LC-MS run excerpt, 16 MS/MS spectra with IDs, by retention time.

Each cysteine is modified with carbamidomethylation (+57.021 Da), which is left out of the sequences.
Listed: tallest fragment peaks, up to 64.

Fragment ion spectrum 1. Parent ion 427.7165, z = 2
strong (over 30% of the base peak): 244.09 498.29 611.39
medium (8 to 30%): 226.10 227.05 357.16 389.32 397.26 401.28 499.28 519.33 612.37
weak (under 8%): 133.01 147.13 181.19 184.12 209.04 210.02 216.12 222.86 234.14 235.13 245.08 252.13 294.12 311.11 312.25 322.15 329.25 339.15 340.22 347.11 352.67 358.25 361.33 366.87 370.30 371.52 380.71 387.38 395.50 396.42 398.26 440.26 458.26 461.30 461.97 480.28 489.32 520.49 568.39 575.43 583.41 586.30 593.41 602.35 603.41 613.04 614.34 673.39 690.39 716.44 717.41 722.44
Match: DQITYSK (prob. 99%)
Labelled peaks:
611.39	y_5
498.29	y_4
244.09	b_2
612.37	y_5 isotope
397.26	y_3
357.16	b_3
227.05	b_2-NH3
226.10	b_2-H2O
499.28	y_4 isotope
234.14	y_2
458.26	b_4
339.15	b_3-H2O
722.44	y_6-NH3
358.25	b_3 isotope
398.26	y_3 isotope

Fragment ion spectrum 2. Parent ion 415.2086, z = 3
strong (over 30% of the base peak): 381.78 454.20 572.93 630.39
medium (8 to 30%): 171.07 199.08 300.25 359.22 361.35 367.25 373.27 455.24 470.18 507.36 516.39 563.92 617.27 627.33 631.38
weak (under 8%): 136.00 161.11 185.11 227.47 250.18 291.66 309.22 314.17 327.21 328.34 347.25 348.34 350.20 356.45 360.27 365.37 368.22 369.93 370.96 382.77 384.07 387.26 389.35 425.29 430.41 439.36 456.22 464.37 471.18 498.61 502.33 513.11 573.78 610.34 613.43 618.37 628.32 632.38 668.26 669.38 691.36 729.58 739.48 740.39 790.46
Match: VIHNYYSGYK (prob. 99%)
Labelled peaks:
381.78	y_6-H2O²⁺
454.20	y_4
572.93	y_9²⁺
516.39	y_8²⁺
300.25	y_5-H2O²⁺
455.24	y_4 isotope
617.27	y_5
627.33	b_5
507.36	y_8-H2O²⁺
367.25	y_3
563.92	y_9-H2O²⁺
136.00	Imm-Y
628.32	b_5 isotope
309.22	y_5²⁺
618.37	y_5 isotope
368.22	y_3 isotope
464.37	b_4
790.46	b_6
314.17	b_5²⁺

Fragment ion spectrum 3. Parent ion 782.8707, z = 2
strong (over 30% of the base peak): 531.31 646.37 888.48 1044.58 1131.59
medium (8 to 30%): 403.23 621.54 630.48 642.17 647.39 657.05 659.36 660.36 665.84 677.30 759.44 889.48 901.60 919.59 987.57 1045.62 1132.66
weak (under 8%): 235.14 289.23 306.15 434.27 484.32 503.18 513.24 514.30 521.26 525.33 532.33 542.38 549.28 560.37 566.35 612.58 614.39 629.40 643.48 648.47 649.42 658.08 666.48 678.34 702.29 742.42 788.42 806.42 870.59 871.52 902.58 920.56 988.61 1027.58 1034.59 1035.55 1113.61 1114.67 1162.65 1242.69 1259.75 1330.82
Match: SFAQSGVEIDQNNR (prob. 99%)
Labelled peaks:
888.48	y_7
646.37	y_5
1044.58	y_9
531.31	y_4
1131.59	y_10
889.48	y_7 isotope
665.84	y_12²⁺
987.57	y_8
1132.66	y_10 isotope
1045.62	y_9 isotope
621.54	y_11-H2O²⁺
647.39	y_5 isotope
919.59	b_9
657.05	y_12-H2O²⁺
659.36	b_7-H2O
630.48	y_11²⁺
677.30	b_7
759.44	y_6
403.23	y_3
901.60	b_9-H2O
806.42	b_8
788.42	b_8-H2O
560.37	b_6-H2O
742.42	y_6-NH3
920.56	b_9 isotope
988.61	y_8 isotope
521.26	b_5
1034.59	b_10
1114.67	y_10-NH3
532.33	y_4 isotope
306.15	b_3
514.30	y_4-NH3
1113.61	y_10-H2O
513.24	y_4-H2O
235.14	b_2
629.40	y_5-NH3
434.27	b_4
1035.55	b_10 isotope
289.23	y_2
678.34	b_7 isotope
1242.69	y_11-NH3
566.35	y_10²⁺
1027.58	y_9-NH3
1330.82	y_12
1162.65	b_11

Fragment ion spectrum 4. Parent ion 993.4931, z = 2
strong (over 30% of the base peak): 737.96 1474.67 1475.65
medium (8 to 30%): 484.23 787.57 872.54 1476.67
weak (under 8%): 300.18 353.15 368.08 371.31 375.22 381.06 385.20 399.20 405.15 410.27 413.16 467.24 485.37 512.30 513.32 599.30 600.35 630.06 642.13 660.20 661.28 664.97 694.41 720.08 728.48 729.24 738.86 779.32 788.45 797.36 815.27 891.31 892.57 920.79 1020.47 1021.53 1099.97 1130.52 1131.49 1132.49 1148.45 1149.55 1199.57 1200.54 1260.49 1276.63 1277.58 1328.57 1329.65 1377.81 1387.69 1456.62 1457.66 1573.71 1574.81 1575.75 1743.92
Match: LEGLVPTQQEYESHVEK (prob. 99%)
Labelled peaks:
1474.67	y_12
1475.65	y_12 isotope
737.96	y_12²⁺
787.57	y_13²⁺
872.54	y_15²⁺
484.23	a_5
891.31	y_7
728.48	y_6
1148.45	y_9
1573.71	y_13
599.30	y_5
1020.47	y_8
1149.55	y_9 isotope
1574.81	y_13 isotope
385.20	a_4
1131.49	y_9-NH3
413.16	b_4
300.18	b_3
1021.53	y_8 isotope
1387.69	b_12
600.35	y_5 isotope
1132.49	y_9-NH3 isotope
375.22	y_3
1130.52	y_9-H2O

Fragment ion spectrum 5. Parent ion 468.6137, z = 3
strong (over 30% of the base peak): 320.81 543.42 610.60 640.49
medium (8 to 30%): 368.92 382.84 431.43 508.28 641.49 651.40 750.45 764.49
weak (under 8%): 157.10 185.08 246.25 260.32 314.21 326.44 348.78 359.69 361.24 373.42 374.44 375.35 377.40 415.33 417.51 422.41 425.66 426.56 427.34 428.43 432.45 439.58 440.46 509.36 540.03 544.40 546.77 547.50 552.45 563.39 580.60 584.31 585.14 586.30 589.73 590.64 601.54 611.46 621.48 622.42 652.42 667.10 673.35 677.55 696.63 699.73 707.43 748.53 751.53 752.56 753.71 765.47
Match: AISHLELPPVSIK (prob. 99%)
Labelled peaks:
610.60	y_11²⁺
320.81	y_6²⁺
640.49	y_6
543.42	y_5
764.49	b_7
431.43	b_8²⁺
651.40	b_6
382.84	b_7²⁺
641.49	y_6 isotope
544.40	y_5 isotope
765.47	b_7 isotope
185.08	b_2
667.10	y_12²⁺
652.42	b_6 isotope
377.40	y_7²⁺

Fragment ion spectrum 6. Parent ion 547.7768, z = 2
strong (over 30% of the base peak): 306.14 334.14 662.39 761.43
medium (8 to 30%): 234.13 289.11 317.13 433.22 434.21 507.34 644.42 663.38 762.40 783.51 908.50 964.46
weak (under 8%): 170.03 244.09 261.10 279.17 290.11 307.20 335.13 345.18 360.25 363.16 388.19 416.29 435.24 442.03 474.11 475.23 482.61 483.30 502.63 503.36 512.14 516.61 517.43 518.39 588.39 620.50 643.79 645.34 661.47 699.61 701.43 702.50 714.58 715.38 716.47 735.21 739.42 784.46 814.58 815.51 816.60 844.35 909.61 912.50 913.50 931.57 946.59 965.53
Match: WFVIDAESK (prob. 90%)
Labelled peaks:
761.43	y_7
662.39	y_6
334.14	b_2
306.14	a_2
762.40	y_7 isotope
433.22	b_3
434.21	y_4
234.13	y_2
663.38	y_6 isotope
908.50	y_8
317.13	b_2-NH3
363.16	y_3
416.29	y_4-H2O
909.61	y_8 isotope
661.47	b_5
435.24	y_4 isotope

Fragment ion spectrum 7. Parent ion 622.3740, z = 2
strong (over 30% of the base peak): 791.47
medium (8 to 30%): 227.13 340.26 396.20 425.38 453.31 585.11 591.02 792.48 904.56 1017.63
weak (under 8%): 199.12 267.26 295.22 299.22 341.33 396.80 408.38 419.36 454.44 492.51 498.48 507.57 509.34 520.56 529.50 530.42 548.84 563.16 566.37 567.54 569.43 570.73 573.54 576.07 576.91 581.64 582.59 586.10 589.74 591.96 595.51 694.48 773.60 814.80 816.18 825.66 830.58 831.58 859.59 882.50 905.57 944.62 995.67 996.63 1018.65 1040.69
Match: LILLPQFSQGK (prob. 99%)
Labelled peaks:
791.47	y_7
340.26	b_3
1017.63	y_9
792.48	y_7 isotope
904.56	y_8
453.31	b_4
227.13	b_2
425.38	a_4
396.20	y_7²⁺
199.12	a_2
1018.65	y_9 isotope
905.57	y_8 isotope
566.37	y_5
509.34	y_9²⁺
454.44	b_4 isotope

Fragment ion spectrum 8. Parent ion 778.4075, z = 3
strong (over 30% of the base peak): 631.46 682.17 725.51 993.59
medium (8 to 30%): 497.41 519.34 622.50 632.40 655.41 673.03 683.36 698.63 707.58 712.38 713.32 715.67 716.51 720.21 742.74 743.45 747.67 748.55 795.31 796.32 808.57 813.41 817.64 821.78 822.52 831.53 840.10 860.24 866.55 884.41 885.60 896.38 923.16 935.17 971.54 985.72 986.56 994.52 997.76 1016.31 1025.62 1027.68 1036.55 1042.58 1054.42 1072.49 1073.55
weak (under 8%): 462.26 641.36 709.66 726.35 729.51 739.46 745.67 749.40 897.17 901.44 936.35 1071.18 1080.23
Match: GIIEELGTASTPGNPTLYGVTSR (prob. 99%)
Labelled peaks:
631.46	y_12²⁺
682.17	y_6 or y_13²⁺
725.51	y_14²⁺
993.59	y_9
813.41	b_8
795.31	y_7
1072.49	b_11
884.41	b_9
840.10	y_17²⁺
1036.55	b_21²⁺
519.34	y_5
655.41	b_6
896.38	y_8 or y_18²⁺
1073.55	b_11 isotope
497.41	y_9²⁺
994.52	y_9 isotope
971.54	b_10
796.32	y_7 isotope
885.60	b_9 isotope
1025.62	y_20²⁺
712.38	b_7
1080.23	b_22²⁺
1071.18	b_22-H2O²⁺
462.26	y_4

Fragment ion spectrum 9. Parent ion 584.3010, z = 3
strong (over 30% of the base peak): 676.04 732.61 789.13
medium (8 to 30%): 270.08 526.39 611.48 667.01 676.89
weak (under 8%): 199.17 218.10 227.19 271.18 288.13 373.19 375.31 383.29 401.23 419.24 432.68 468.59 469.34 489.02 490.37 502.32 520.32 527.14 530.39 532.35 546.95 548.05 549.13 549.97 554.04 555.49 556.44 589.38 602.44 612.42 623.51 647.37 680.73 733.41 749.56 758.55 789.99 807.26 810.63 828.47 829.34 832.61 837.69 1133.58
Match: SSLIEEIDDIRFDAK (prob. 99%)
Labelled peaks:
676.04	y_11²⁺
732.61	y_12²⁺
789.13	y_13²⁺
611.48	y_10²⁺
526.39	y_13³⁺
270.08	b_3-H2O
667.01	y_11-H2O²⁺
546.95	y_9²⁺
490.37	y_8²⁺
375.31	y_6²⁺
218.10	y_2
758.55	b_13-H2O²⁺
288.13	b_3
602.44	y_10-H2O²⁺
373.19	a_4
401.23	b_4
832.61	y_14²⁺

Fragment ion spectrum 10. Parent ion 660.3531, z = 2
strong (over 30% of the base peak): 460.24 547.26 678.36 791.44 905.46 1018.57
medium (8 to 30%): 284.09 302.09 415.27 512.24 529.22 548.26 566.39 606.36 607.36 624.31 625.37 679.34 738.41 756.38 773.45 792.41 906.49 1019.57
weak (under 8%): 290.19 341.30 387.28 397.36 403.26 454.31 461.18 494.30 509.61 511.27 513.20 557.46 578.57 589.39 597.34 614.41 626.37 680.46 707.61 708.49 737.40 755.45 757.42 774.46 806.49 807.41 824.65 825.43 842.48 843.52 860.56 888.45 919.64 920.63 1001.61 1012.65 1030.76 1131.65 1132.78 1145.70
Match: STILNLMSGLDR (prob. 99%)
Labelled peaks:
678.36	y_6
905.46	y_8
547.26	y_5
460.24	y_4
791.44	y_7
1018.57	y_9
625.37	b_6-NH3
679.34	y_6 isotope
906.49	y_8 isotope
284.09	b_3-H2O
566.39	y_10²⁺
512.24	b_5-NH3
756.38	b_7-NH3
624.31	b_6-H2O
548.26	y_5 isotope
529.22	b_5
1019.57	y_9 isotope
773.45	b_7
415.27	b_4
302.09	b_3
792.41	y_7 isotope
860.56	b_8
1001.61	y_9-NH3
461.18	y_4 isotope
888.45	y_8-NH3
290.19	y_2
511.27	b_5-H2O
403.26	y_3
843.52	b_8-NH3
397.36	b_4-H2O
1131.65	y_10
755.45	b_7-H2O
626.37	b_6-NH3 isotope
842.48	b_8-H2O
614.41	a_6
757.42	b_7-NH3 isotope
1132.78	y_10 isotope
1012.65	b_10-H2O
1145.70	b_11
513.20	b_5-NH3 isotope
387.28	a_4

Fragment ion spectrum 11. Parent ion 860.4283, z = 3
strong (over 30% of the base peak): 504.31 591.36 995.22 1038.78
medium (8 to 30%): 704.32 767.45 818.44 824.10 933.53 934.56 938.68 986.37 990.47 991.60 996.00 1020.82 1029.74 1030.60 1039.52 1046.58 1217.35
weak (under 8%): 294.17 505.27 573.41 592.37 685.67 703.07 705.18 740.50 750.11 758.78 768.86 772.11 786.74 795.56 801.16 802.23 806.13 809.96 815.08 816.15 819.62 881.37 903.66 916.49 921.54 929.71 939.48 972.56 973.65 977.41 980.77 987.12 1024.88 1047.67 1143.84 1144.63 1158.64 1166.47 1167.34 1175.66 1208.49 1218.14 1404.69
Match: DFVQIHYSPSTEELDNISPLFK (prob. 99%)
Labelled peaks:
995.22	b_17²⁺
1038.78	b_18²⁺
591.36	y_5
504.31	y_4
938.68	b_16²⁺
933.53	y_8
990.47	b_8
986.37	b_17-H2O²⁺ or b_17-NH3²⁺
767.45	b_13²⁺
1217.35	b_21²⁺
824.10	b_14²⁺
704.32	y_6
818.44	y_7
934.56	y_8 isotope
991.60	b_8 isotope
1046.58	y_9
795.56	y_14²⁺
916.49	y_8-NH3
592.37	y_5 isotope
505.27	y_4 isotope
1175.66	y_10
573.41	y_5-H2O
881.37	b_15²⁺
1047.67	y_9 isotope
819.62	y_7 isotope
1404.69	b_12
705.18	y_6 isotope
294.17	y_2
1158.64	y_10-NH3
740.50	b_6

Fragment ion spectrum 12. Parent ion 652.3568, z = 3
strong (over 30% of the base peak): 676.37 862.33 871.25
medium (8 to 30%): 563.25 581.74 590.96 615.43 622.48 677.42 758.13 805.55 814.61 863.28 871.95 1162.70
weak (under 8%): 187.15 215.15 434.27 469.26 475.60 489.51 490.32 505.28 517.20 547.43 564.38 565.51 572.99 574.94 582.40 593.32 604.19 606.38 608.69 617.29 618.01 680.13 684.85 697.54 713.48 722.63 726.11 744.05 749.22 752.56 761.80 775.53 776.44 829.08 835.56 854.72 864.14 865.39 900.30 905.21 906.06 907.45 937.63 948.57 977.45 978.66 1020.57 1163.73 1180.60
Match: TIILATHDLDSVLEWTK (prob. 99%)
Labelled peaks:
871.25	y_15²⁺
676.37	y_5
862.33	y_7
814.61	y_14²⁺
677.42	y_5 isotope
590.96	b_11²⁺
758.13	y_13²⁺
581.74	b_11-H2O²⁺
1162.70	b_11-H2O
563.25	y_4
863.28	y_7 isotope
805.55	y_14-H2O²⁺
547.43	b_10²⁺
1163.73	b_11-H2O isotope
977.45	y_8
215.15	b_2
865.39	b_8
434.27	y_3
564.38	y_4 isotope
775.53	y_6
1180.60	b_11
187.15	a_2

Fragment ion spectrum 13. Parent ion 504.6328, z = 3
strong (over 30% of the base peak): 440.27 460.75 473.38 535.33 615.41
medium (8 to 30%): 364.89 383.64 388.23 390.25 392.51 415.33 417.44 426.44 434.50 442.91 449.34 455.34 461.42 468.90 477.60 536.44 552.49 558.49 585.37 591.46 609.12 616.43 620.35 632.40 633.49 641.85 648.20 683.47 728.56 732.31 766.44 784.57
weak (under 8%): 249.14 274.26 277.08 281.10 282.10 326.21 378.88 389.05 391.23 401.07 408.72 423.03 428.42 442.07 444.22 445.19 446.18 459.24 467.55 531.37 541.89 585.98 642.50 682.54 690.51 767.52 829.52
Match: NPISSLATIGNLIAK (prob. 90%)
Labelled peaks:
615.41	y_6
440.27	b_9-H2O²⁺
683.47	b_7 or b_14²⁺
616.43	y_6 isotope
784.57	b_8
591.46	b_12²⁺
426.44	y_4-H2O
415.33	y_8²⁺
468.90	b_10-H2O²⁺
364.89	y_7²⁺
728.56	y_7
648.20	b_13²⁺
449.34	b_9²⁺
558.49	y_5
829.52	y_8

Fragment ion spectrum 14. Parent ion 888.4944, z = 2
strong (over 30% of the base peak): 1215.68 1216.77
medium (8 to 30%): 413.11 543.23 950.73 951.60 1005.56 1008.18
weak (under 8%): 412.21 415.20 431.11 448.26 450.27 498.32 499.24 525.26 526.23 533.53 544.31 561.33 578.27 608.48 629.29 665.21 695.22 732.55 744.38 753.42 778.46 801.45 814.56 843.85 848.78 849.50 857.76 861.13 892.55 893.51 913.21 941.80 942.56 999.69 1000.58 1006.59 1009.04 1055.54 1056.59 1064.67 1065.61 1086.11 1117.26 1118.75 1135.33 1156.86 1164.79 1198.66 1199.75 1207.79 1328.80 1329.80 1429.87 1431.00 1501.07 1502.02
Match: QFATLPIINSIQQFR (prob. 99%)
Labelled peaks:
1215.68	y_10
1216.77	y_10 isotope
543.23	b_5-H2O
1005.56	y_8
608.48	y_10²⁺
578.27	y_4
778.46	y_6
1429.87	y_12
1328.80	y_11
1006.59	y_8 isotope
1329.80	y_11 isotope
1118.75	y_9
1431.00	y_12 isotope
450.27	y_3
753.42	b_7-H2O
892.55	y_7
448.26	b_4

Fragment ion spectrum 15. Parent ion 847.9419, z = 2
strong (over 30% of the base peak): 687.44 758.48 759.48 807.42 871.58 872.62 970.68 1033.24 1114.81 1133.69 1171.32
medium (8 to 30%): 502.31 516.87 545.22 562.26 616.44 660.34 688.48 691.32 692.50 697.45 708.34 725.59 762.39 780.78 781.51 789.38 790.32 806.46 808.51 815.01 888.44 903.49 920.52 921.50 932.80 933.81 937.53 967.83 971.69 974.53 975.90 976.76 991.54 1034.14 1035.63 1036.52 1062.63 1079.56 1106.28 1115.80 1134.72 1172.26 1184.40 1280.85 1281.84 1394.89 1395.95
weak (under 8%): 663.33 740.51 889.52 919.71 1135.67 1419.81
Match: NGENFYVLAANLLEK (prob. 99%)
Labelled peaks:
871.58	y_8
970.68	y_9
758.48	y_7
1133.69	y_10
687.44	y_6
759.48	y_7 isotope
872.62	y_8 isotope
971.69	y_9 isotope
1134.72	y_10 isotope
616.44	y_5
991.54	b_9-NH3
708.34	b_6-NH3
545.22	b_5-NH3
688.48	y_6 isotope
937.53	b_8
1280.85	y_11
562.26	b_5
1394.89	y_12
920.52	b_8-NH3
806.46	b_7-H2O
1079.56	b_10
502.31	y_4
1395.95	y_12 isotope
1062.63	b_10-NH3
921.50	b_8-NH3 isotope
1281.84	y_11 isotope
740.51	y_7-H2O
1419.81	b_13

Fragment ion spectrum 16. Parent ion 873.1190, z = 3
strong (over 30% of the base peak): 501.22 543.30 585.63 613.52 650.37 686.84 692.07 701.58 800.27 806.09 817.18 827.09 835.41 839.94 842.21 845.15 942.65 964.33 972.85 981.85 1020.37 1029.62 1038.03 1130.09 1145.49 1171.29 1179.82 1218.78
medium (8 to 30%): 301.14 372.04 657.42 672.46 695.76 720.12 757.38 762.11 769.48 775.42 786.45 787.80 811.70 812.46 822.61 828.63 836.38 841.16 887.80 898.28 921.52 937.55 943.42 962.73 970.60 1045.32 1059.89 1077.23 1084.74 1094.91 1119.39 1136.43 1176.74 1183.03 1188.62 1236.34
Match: DSLNLIGDFLETNTNLANQNAVLK (prob. 90%)
Labelled peaks:
543.30	b_5
981.85	y_18²⁺
1130.09	b_21²⁺
650.37	y_12²⁺
1179.82	b_22²⁺
786.45	y_7
672.46	y_6
1236.34	b_23²⁺
1084.74	y_10
970.60	y_9
1094.91	y_20²⁺ or b_20²⁺
769.48	y_7-NH3

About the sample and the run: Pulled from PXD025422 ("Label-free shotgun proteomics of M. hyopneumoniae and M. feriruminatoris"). Organisms in this study: Mesomycoplasma hyopneumoniae 232 and Mycoplasma feriruminatoris. Sample details: strain: 232; material: cells; medium: Hayflick medium without glucose with 0.5% sodium pyruvate; time: 48 h growth. The enzyme used for digestion was trypsin. For these measurements the instrument was LTQ Orbitrap Velos and fragmentation was done by CID. The fragment scans are low resolution (about ±0.5 m/z).